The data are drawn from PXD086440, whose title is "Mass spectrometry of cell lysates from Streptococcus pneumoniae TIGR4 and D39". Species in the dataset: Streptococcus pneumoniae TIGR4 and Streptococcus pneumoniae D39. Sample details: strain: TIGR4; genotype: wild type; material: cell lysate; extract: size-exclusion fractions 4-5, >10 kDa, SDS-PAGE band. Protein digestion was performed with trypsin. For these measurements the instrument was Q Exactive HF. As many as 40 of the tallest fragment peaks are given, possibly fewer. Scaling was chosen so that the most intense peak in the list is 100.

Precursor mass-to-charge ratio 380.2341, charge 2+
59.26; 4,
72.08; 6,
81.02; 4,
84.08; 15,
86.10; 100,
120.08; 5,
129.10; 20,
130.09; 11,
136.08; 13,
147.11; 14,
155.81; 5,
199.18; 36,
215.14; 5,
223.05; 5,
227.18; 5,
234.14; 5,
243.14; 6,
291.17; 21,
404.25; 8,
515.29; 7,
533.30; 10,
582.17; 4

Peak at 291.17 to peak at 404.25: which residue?
Gap: 113.08 | Match: leucine or isoleucine (L/I) | Residue mass: 113.08

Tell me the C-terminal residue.
K, that is, lysine.

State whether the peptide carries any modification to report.
Negative.

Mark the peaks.
y(1) +K = 147.11 | y(2) +S = 234.14 | y(3) +G = 291.17 | y(4) +I = 404.25 | y(5) +E = 533.30 | b(2) +LI = 227.18 | y(1)-18 = 129.10 | y(1)-17 = 130.09 | y(5)-18 = 515.29 | a(2) = 199.18 | K-17 immonium = 84.08 | L/I immonium = 86.10

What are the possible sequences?
  LIEIGSK - very strong

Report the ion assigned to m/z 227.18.
That peak, m/z 227.18, is b(2): the first 2 residues (LI), charge 1+.

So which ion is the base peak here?
m/z 86.10 represents L/I immonium, namely the immonium ion of leucine or isoleucine.